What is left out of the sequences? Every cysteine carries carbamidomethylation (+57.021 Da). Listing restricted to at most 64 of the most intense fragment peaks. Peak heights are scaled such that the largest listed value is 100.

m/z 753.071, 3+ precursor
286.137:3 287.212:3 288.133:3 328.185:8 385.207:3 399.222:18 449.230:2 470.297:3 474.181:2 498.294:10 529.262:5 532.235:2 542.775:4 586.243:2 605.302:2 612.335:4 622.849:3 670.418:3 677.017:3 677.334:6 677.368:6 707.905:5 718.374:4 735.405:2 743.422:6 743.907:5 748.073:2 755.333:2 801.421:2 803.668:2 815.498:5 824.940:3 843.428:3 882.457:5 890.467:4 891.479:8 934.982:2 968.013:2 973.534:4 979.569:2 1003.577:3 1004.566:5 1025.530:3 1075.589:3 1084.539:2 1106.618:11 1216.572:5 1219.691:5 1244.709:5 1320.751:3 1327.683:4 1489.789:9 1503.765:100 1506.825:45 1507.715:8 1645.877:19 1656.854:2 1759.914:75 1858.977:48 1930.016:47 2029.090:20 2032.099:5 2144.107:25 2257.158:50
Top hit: IDVAVNCAGIAVAIK(hib)TYHQK (80%) or IDVAVNCAGIAVAIKTYHQK(hib) (5%)
Protein: 3-hydroxyacyl-CoA dehydrogenase type-2 (Hsd17b10, O08756); Position in protein: 85-104
What each peak is, assuming the first: int. DVA (286.14); b3 (328.19); int. DVAV (385.21); b4 (399.22); a5 (470.30); b5 (498.29); b6 (612.34); y10^2 (622.85); y12^2 (707.91); y13^2 (743.42); b7-NH3 (755.33); y6 (890.47); b11 (1084.54); y10 (1244.71); y14 (1645.88); y15 (1759.91); y16 (1858.98); y17 (1930.02); y18 (2029.09); y19 (2144.11)

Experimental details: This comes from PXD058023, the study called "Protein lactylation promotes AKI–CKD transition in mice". Organism: Mus musculus. Sample details: material: kidney. For digestion, trypsin was used. The peptides were measured on timsTOF Pro. Fragment m/z values are singly charged equivalents where a charge could be assigned, and as recorded otherwise.